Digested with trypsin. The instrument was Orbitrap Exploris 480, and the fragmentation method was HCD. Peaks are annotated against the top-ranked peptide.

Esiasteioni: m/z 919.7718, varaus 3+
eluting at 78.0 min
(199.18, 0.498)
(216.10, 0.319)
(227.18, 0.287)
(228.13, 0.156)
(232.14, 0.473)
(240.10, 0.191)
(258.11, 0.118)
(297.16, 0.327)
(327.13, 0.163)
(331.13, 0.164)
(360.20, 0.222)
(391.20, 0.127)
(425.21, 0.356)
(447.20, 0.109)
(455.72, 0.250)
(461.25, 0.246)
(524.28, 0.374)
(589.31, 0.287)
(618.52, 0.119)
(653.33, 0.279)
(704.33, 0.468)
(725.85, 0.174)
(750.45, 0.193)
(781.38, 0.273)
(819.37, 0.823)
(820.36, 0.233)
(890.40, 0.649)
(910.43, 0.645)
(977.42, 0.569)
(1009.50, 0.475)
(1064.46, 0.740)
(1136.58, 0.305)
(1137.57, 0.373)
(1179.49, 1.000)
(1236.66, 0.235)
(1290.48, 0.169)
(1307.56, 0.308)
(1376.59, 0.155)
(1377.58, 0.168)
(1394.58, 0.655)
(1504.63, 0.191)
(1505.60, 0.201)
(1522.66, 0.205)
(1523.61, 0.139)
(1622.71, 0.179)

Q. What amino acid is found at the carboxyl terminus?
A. Arginine (R)

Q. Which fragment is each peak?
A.
232.14	y2
360.20	y3
461.25	y4
589.31	y5
704.33	y6
819.37	y7
890.40	y8
977.42	y9
1064.46	y10
1179.49	y11
1307.56	y12
1394.58	y13
1522.66	y14
227.18	b2
750.45	b7
1136.58	b10
1376.59	y13-H2O
1504.63	y14-H2O
1505.60	y14-NH3
199.18	a2
216.10	int QS
228.13	int QV
240.10	int EQ-H2O
258.11	int EQ
297.16	int PAQ
331.13	int SQD
425.21	int PAQQ
524.28	int PAQQV
653.33	int PAQQVE
1377.58	y13-H2O+i

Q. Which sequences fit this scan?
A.
1. LIPAQQVEQEVQSQDSSADDQTQGR (99%)